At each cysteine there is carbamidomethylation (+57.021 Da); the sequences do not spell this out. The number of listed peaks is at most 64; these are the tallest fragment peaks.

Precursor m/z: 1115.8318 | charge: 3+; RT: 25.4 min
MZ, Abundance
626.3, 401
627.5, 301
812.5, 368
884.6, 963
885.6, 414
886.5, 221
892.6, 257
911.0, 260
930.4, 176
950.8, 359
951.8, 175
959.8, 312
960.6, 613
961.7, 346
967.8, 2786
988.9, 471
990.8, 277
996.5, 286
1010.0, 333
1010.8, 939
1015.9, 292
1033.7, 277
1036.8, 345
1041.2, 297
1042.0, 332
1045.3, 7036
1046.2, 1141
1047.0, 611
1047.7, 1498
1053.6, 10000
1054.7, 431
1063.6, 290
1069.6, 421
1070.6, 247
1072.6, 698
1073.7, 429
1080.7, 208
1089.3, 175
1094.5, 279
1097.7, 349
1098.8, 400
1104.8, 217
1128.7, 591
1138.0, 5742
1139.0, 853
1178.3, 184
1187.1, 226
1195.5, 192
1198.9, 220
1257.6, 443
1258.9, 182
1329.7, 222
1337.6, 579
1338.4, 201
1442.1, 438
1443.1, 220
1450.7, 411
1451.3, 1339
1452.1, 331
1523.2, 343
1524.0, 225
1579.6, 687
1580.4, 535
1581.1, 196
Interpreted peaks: 1045.3 = y22++ | 1138.0 = y24++ +GK | 1450.7 = y31++ | 1053.6 = y34+++ +P(ox)GS | 1072.6 = b12+ | 1257.6 = b14+ +GK | 967.8 = y20++ or y31+++ | 1073.7 = b12+ isotope
First choice: GMP(ox)GSP(ox)GGP(ox)GNDGKPGP(ox)P(ox)GSQGESGRP(ox)GPPGP(ox)SGPR
P(correct): 0.20
Runners-up: GM(ox)PGSP(ox)GGP(ox)GNDGKPGP(ox)P(ox)GSQGESGRP(ox)GPP(ox)GPSGPR (0.10); something unlisted (0.70)
These differ only in where the modification sits.

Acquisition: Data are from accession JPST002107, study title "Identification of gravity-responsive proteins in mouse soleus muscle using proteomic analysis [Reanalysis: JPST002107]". The biological source of the sample is Mus musculus. The sample: strain: C57BL/6J; material: soleus muscle; treatment: hypergravity. Enzymatic digestion was performed using trypsin. MS used: LTQ Orbitrap Elite. Fragments were measured at unit resolution, so match them within 0.5 m/z.